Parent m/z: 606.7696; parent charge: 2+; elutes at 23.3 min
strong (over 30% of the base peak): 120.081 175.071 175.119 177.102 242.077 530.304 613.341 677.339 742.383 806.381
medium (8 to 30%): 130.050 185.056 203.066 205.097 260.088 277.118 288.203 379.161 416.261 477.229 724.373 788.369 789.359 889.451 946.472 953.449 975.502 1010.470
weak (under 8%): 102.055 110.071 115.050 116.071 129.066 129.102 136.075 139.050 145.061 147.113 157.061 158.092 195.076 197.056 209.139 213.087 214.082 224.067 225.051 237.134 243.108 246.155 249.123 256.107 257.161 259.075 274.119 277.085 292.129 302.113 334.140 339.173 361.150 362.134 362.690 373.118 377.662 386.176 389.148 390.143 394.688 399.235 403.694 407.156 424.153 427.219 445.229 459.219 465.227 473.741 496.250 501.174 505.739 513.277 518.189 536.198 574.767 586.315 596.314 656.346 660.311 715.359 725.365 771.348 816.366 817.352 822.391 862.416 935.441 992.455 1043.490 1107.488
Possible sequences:
1. DSGFQ[Deamidated]M[Oxidation]NQLR [99%]
Modifications: deamidation on Q5 and oxidation on M6 | Monoisotopic mass: 1211.5241 Da | Explained intensity: 82% | Bond coverage: 8 of 9 | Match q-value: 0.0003 | Protein's organism: Homo sapiens | Measured neutral mass: 1211.525 Da | Residues the ladder does not order: D1-S2
Peak identities: 120.081 is Imm-F; 145.061 is SG internal; 158.092 is y1-NH3; 175.071 is a2; 175.119 is y1; 177.102 is GF-CO internal; 185.056 is b2-H2O; 203.066 is b2; 205.097 is GF internal; 242.077 is b3-H2O; 243.108 is NQ internal; 249.123 is FQ[Deamidated]-CO internal; 260.088 is b3; 274.119 is SGF-H2O internal; 277.085 is Q[Deamidated]M[Oxidation] internal; 277.118 is FQ[Deamidated] internal; 288.203 is y2; 292.129 is SGF internal; 334.140 is GFQ[Deamidated] internal; 339.173 is y5²⁺; 379.161 is a4; 389.148 is b4-H2O; 390.143 is M[Oxidation]NQ internal; 399.235 is y3-NH3; 403.694 is y6²⁺; 407.156 is b4; 416.261 is y3; 424.153 is FQ[Deamidated]M[Oxidation] internal; 445.229 is y7-CH4SO²⁺; 473.741 is y8-CH4SO²⁺; 477.229 is y7²⁺; 505.739 is y8²⁺; 513.277 is y4-NH3; 518.189 is b5-H2O; 530.304 is y4; 536.198 is b5; 574.767 is p-CH4SO²⁺; 613.341 is y5-CH4SO; 660.311 is y5-NH3; 677.339 is y5; 742.383 is y6-CH4SO; 789.359 is y6-NH3; 806.381 is y6; 889.451 is y7-CH4SO; 946.472 is y8-CH4SO; 953.449 is y7; 1010.470 is y8

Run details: Origin (species): Homo sapiens. Conditions of this sample: material: right atrium biopsy; clinical group: mitral valve regurgitation; fraction: 11. Proteins were digested with trypsin. Mass spectrometer: Q Exactive. Fragmentation method: HCD.